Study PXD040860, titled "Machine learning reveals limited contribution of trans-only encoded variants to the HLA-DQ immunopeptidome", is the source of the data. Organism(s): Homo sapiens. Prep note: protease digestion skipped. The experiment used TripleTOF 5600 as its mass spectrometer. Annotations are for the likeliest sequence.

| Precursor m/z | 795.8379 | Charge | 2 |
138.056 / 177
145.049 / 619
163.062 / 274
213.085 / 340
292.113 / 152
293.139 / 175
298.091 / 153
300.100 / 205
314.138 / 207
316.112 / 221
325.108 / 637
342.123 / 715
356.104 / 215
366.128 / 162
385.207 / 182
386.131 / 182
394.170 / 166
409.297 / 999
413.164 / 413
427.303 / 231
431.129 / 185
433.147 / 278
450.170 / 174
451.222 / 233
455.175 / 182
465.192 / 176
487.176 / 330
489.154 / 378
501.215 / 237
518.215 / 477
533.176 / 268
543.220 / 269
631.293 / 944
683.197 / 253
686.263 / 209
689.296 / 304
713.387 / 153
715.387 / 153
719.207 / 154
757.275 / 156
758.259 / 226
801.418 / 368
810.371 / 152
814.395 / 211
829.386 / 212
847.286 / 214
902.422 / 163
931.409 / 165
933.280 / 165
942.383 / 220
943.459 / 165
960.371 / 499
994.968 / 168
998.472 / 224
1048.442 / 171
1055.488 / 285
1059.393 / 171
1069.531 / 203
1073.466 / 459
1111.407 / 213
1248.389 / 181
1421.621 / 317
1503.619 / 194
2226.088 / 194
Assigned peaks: {"y(5)": 518.215, "y(6)": 631.293, "y(8)": 801.418, "y(9)": 902.422, "b(4)": 489.154, "b(8)": 847.286, "b(9)": 960.371, "b(10)": 1073.466, "b(9)-H2O": 942.383, "b(10)-H2O": 1055.488, "internal-DEA": 316.112, "internal-PDEA": 413.164}
Sequences that fit:
  DEDEEATGILPDEAS (90%)
PTMs: none
Chemical formula: C64H99N15O32
Explained intensity: 27%
Cleavages seen: 6 of 14
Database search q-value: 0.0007
Protein: Huntingtin (HTT, P42858)
Organism: Homo sapiens
Order not fixed by the main ion series: D1-E4, E5-A6, P11-S15